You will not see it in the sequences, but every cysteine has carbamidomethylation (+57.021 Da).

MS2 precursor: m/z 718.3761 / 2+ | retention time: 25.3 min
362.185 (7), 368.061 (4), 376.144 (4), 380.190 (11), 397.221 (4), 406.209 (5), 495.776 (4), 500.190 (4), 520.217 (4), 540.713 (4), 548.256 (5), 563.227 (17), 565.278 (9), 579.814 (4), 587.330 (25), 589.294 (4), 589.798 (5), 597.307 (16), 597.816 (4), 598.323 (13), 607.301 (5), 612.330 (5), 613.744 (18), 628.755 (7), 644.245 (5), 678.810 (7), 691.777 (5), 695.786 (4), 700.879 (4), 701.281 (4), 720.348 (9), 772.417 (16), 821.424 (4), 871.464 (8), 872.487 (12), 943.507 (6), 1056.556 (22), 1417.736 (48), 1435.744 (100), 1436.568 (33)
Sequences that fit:
1. ELHNAVGQPAPFR, probability 90%
Modifications: none
Elemental formula: C64H98N20O18
Calculated monoisotopic mass: 1434.7368 Da
Precursor error: +0.6 ppm
Matched intensity: 46%
Taxon: Caulobacter vibrioides
Order taken from the database: E1-L2, N4-A5, G7-Q8, P9-R13
Labelled peaks:
b3-H2O	362.185
b3	380.190
b5-NH3	548.256
b5	565.278
y5	587.330
y11++	597.307
y7	772.417
y8	871.464
y10	1056.556
prec	1435.744

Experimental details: The origin of the sample is Caulobacter vibrioides NA1000. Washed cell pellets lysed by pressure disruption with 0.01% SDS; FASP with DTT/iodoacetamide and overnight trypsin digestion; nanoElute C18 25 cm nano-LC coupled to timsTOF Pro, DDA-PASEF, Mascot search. Sample conditions: strain: NA1000; material: whole cells. The peptides result from digestion with trypsin. These spectra were measured on timsTOF Pro.